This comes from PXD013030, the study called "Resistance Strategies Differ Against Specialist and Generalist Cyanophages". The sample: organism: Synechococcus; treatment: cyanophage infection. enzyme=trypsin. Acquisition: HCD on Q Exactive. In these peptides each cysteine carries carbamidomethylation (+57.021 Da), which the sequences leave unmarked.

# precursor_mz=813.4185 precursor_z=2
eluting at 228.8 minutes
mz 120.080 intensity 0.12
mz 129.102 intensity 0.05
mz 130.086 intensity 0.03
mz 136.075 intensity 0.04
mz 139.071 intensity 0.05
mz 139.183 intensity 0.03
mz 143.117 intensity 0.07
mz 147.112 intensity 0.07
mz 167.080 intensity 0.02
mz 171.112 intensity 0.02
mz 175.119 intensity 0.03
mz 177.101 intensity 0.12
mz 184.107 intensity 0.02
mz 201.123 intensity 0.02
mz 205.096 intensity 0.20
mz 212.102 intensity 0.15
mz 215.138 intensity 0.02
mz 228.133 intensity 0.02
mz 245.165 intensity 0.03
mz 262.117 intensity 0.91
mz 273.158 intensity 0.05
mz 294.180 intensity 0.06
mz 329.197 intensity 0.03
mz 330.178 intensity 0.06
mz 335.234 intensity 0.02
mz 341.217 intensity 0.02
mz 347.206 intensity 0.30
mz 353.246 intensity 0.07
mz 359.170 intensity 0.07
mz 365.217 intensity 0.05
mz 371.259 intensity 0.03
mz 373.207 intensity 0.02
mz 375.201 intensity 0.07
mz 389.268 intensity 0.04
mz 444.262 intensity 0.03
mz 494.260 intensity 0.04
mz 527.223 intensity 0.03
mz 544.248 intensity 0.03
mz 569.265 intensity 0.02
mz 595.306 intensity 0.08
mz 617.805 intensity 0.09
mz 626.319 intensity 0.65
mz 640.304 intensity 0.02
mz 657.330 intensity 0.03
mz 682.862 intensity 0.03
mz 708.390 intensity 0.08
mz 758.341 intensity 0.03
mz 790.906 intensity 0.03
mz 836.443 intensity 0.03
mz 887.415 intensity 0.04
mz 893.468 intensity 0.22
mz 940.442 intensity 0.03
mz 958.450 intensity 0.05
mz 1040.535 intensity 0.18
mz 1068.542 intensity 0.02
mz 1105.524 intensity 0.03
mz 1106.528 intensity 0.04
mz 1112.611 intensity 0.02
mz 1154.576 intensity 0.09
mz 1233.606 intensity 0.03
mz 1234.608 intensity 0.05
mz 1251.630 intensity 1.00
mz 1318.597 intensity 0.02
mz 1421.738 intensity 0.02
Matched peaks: 147.112 y1+, 294.180 y2+, 365.217 y3+, 494.260 y4+, 595.306 y5+, 708.390 y6+, 836.443 y7+, 893.468 y8+, 1040.535 y9+, 1154.576 y10+, 1251.630 y11+, 626.319 y11++, 682.862 y12++, 1421.738 y13+, 205.096 b2+, 262.117 b3+, 375.201 b4+, 129.102 y1-H2O+, 130.086 y1-NH3+, 347.206 y3-H2O+, 1234.608 y11-NH3+, 617.805 y11-NH3++, 569.265 b6-NH3+, 177.101 a2+, 143.117 internal GL-CO, 171.112 internal GL, 184.107 internal PN-CO, 212.102 internal PN, 215.138 internal LT, 359.170 internal PNF, 544.248 internal PNFGQ, 657.330 internal PNFGQL, 120.080 immonium F
Putative peptide: GFGLPNFGQLTEAFK
Estimated confidence: 99%
Modifications: none; Calculated mass: 1624.8249 Da; Share of listed intensity explained: 84%; Cleavages seen: 13 of 14; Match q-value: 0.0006; Measured neutral mass: 1624.822 Da; Order not fixed by the main ion series: G1-F2